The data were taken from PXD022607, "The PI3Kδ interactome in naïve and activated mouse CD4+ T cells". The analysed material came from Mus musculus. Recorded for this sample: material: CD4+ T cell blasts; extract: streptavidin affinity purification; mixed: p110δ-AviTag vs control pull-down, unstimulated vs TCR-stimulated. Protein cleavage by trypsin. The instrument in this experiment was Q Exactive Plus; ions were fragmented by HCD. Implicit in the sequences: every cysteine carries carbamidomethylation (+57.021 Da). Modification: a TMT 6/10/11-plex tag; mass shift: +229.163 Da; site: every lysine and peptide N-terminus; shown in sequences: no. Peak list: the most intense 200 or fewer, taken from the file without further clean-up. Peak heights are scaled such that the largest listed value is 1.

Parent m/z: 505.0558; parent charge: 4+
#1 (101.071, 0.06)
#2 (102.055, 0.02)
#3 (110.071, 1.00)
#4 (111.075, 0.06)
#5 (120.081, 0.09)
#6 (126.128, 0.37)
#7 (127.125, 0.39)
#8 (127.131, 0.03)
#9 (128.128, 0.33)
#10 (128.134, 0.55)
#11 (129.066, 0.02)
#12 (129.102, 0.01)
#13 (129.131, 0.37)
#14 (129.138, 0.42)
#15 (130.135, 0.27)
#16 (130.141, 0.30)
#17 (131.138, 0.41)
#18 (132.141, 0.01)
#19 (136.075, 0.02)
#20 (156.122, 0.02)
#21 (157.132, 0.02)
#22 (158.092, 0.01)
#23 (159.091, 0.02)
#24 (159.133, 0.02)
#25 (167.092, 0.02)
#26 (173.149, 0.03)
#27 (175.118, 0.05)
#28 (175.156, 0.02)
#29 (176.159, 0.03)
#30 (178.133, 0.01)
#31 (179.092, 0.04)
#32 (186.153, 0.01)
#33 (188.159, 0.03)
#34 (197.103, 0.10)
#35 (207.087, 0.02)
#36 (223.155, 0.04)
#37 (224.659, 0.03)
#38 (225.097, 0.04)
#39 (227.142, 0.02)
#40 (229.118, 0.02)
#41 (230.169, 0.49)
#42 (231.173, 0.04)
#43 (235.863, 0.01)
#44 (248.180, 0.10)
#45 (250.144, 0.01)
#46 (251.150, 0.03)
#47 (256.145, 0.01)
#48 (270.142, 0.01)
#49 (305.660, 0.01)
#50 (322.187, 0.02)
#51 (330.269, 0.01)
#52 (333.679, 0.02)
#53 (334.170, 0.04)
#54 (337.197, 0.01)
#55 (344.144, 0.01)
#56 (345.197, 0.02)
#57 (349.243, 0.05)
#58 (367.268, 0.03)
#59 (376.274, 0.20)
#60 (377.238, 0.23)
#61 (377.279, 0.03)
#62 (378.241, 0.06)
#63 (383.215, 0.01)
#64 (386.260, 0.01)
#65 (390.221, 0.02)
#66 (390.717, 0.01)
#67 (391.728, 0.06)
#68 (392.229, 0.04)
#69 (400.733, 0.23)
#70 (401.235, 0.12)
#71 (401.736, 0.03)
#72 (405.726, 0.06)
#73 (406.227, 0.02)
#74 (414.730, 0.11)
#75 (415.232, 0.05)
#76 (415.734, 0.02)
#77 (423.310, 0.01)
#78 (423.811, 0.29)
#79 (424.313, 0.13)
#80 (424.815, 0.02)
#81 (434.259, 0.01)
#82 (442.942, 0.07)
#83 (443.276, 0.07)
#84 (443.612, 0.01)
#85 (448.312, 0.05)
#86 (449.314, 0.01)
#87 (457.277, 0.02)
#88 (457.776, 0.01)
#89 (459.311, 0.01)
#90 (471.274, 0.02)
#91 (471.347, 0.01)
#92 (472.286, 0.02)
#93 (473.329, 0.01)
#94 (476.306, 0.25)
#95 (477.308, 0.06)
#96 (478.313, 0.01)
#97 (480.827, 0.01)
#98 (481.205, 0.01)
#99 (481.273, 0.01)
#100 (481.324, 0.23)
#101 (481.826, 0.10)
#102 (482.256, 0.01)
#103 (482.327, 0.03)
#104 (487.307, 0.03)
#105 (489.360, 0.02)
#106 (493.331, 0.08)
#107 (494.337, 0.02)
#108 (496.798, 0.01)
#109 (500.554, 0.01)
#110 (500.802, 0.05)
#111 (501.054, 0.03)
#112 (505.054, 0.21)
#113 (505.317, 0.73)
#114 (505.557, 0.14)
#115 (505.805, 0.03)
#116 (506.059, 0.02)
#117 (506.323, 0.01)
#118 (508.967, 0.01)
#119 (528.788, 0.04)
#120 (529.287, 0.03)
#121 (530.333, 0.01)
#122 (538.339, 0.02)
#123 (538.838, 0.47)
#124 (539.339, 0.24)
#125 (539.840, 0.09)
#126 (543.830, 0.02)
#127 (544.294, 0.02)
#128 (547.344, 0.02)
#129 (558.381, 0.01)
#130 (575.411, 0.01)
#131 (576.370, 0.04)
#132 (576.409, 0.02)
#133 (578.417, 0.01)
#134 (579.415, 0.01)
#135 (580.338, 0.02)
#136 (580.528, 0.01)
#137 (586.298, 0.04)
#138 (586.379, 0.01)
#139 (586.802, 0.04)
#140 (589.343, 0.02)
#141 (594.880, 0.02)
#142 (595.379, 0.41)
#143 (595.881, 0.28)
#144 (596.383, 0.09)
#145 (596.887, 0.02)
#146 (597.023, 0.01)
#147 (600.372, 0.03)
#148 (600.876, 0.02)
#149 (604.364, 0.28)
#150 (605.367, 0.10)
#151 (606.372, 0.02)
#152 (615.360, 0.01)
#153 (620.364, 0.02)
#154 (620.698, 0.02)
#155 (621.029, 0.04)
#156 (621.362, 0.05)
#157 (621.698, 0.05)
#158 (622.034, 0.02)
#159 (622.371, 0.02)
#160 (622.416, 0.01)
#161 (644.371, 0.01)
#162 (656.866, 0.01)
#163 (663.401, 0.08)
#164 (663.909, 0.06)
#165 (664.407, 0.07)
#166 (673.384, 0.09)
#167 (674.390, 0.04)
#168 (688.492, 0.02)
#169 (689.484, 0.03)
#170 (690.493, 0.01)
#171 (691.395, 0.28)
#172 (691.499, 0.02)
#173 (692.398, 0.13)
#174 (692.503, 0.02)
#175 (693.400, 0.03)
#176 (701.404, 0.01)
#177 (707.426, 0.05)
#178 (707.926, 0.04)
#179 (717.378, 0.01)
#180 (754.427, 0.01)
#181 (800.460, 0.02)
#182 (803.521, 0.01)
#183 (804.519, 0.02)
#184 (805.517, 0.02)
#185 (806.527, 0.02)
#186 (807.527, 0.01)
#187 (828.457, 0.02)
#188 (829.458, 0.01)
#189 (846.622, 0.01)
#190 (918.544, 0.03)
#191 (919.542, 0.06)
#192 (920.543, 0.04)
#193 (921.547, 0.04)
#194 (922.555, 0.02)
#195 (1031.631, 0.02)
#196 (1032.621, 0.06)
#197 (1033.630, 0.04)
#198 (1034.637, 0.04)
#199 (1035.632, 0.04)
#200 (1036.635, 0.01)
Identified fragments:
| m/z | ion |
|---|---|
| 101.071 | imm(Q) |
| 110.071 | imm(H) |
| 111.075 | imm(H) 13C |
| 120.081 | imm(F) |
| 126.128 | reporter ion |
| 127.125 | reporter ion |
| 127.131 | reporter ion |
| 128.128 | reporter ion |
| 128.134 | reporter ion |
| 129.131 | reporter ion |
| 129.138 | reporter ion |
| 130.135 | reporter ion |
| 130.141 | reporter ion |
| 131.138 | reporter ion |
| 132.141 | reporter ion 13C |
| 197.103 | int(SH-CO) |
| 207.087 | int(SH-H2O) |
| 223.155 | int(HL-CO) |
| 225.097 | int(SH) |
| 229.118 | int(LD) |
| 230.169 | intact tag |
| 231.173 | intact tag 13C |
| 251.150 | int(HL) |
| 344.144 | int(LDD) |
| 349.243 | a1 |
| 367.268 | y2 2+ |
| 376.274 | y1 |
| 377.238 | b1 |
| 377.279 | y1 13C |
| 378.241 | b1 13C |
| 405.726 | b5-H2O 2+ |
| 406.227 | b5-H2O 2+ 13C |
| 414.730 | b5 2+ |
| 415.232 | b5 2+ 13C |
| 415.734 | b5 2+ 13C2 |
| 423.811 | y3 2+ |
| 424.313 | y3 2+ 13C |
| 424.815 | y3 2+ 13C2 |
| 442.942 | y7 3+ |
| 443.276 | y7 3+ 13C |
| 443.612 | y7 3+ 13C2 |
| 448.312 | a2 |
| 449.314 | a2 13C |
| 471.274 | b6 2+ |
| 471.347 | int(LK) |
| 476.306 | b2 |
| 477.308 | b2 13C |
| 478.313 | b2 13C2 |
| 481.205 | int(HLDD) |
| 481.324 | y4 2+ |
| 481.826 | y4 2+ 13C |
| 482.327 | y4 2+ 13C2 |
| 500.554 | precursor-H2O 4+ |
| 500.802 | precursor-NH3 4+ |
| 501.054 | precursor-NH3 4+ 13C |
| 505.054 | precursor 4+ |
| 528.788 | b7 2+ |
| 529.287 | b7 2+ 13C |
| 538.838 | y5 2+ |
| 539.339 | y5 2+ 13C |
| 539.840 | y5 2+ 13C2 |
| 576.370 | a3 |
| 586.298 | b8 2+ |
| 586.379 | y6-H2O 2+ |
| 586.802 | b8 2+ 13C |
| 595.379 | y6 2+ |
| 595.881 | y6 2+ 13C |
| 596.383 | y6 2+ 13C2 |
| 596.887 | y6 2+ 13C3 |
| 604.364 | b3 |
| 605.367 | b3 13C |
| 606.372 | b3 13C2 |
| 663.401 | a4 |
| 673.384 | b4-H2O |
| 674.390 | b4-H2O 13C |
| 691.395 | b4 |
| 692.398 | b4 13C |
| 693.400 | b4 13C2 |
| 701.404 | int(DDLK) |
| 707.426 | y8 2+ |
| 707.926 | y8 2+ 13C |
| 800.460 | a5 |
| 828.457 | b5 |
| 829.458 | b5 13C |
| 846.622 | y3 |
Matches:
1. FVQSHLDDLKK [secure]
PTMs: only the fixed ones | Elemental formula: C84[13C]12H156N19[15N]3O24 | Calculated monoisotopic mass: 2016.1976 Da | Share of listed intensity explained: 75% | Cleavages seen: 10 of 10 | Organism: Mus musculus | Neutral mass: 2016.194 Da | Residues the ladder does not order: none